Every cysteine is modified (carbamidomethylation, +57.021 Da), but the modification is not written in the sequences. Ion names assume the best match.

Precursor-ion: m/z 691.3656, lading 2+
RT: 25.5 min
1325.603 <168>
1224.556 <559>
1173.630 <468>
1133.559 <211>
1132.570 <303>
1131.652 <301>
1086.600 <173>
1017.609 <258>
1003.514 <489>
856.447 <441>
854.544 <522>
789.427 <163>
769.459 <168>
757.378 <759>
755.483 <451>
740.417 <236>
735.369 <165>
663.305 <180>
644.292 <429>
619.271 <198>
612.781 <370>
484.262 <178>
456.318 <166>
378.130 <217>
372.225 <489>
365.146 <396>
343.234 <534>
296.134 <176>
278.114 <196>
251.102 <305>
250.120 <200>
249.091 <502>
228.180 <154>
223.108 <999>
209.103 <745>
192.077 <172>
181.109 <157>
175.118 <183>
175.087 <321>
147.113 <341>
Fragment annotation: [(147.113, "y1+ +K"), (372.225, "y3+ +PQ"), (769.459, "y7+"), (1086.600, "y10+ +SMV"), (1173.630, "y11+ +S"), (209.103, "b2+ +AH"), (296.134, "b3+ +S"), (181.109, "a2+")]
Proposed sequence: AHSSMVGINLPQK
Posterior probability: 0.90
Close rivals: none found
Modifications: none | Elemental formula: C59H100N18O18S | Calculated mass: 1380.7184 Da | Explained intensity: 20% | Protein match: Phosphoglycerate kinase 2 (PGK2, Q8MIF7) | Organism: Equus caballus | Measured neutral mass: 1380.717 Da | Residues the ladder does not order: A1-H2, S4-V6, G7-L10, P11-Q12
Apparently also in the isolation window: M[Oxidation]TEFVLCATHR (2+, m/z 690.82): y1+ 175.118, b2+ 249.091, b3+ 378.130, y4+ 484.262, y5+ 644.292, y6+ 757.378, y7+ 856.447, y8+ 1003.514

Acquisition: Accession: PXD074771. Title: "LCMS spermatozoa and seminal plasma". The sample was taken from Equus caballus. Paired proteomic comparison of seminal plasma and spermatozoa fractions obtained from the same ejaculates of adult stallions. The aim is to compare abundance-based functional specialization between the two semen compartments. The sample: material: seminal plasma. The protease used was trypsin. Peptides were fragmented with HCD and the spectra were recorded on Q Exactive HF.